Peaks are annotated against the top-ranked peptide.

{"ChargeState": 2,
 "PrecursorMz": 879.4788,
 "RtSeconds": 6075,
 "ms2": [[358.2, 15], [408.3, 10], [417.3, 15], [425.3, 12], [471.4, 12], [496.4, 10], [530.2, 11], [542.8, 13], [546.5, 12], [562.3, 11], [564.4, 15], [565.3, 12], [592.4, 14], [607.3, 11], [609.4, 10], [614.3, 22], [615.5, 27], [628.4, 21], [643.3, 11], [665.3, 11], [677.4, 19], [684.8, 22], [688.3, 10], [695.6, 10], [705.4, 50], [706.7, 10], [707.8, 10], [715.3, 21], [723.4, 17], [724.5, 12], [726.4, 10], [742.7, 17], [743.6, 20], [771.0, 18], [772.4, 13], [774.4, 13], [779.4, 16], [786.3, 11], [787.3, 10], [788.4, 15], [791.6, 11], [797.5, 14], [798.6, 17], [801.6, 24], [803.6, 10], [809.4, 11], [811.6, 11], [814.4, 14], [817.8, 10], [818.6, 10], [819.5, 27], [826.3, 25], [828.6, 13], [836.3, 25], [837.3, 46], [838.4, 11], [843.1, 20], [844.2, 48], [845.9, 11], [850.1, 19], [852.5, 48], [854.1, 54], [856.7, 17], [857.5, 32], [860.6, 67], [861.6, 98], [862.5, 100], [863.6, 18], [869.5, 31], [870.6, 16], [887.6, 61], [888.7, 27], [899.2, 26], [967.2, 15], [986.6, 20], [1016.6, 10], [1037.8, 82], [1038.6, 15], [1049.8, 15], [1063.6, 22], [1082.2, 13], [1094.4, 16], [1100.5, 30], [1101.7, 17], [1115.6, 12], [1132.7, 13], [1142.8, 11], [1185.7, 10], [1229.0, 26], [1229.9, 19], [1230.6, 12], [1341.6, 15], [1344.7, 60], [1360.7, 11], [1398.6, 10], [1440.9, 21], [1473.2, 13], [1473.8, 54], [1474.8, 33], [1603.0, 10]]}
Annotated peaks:
417.3  y4
530.2  y5
643.3  y6
887.6  y8
986.6  y9
1100.5  y10
1344.7  y12
1473.8  y13
801.6  y14²⁺
772.4  b6
1115.6  b9
1341.6  b11
1440.9  b12
888.7  y8 13C
1101.7  y10 13C
1474.8  y13 13C
Proposed sequence: (+57.02)-VKEDENVPFLLVGNK (leaning) / VK(+57.02)EDENVPFLLVGNK (doubtful)
Positional isomers that this scan does not fully resolve.
From protein: small monomeric GTPase (RALA, A0A8C0M811) | Protein's organism: Canis lupus | Observed mass: 1756.943 Da

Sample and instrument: Sample origin: Canis lupus familiaris. Sample details: strain: MDCK; material: extracellular vesicles from conditioned medium; medium: MEM with 5% exosome-depleted FBS; extract: ultracentrifugation pellet, tryptic digest. Peptides were generated by digestion with trypsin. MS used: LTQ Orbitrap Elite. Fragments were measured at unit resolution, so match them within 0.5 m/z.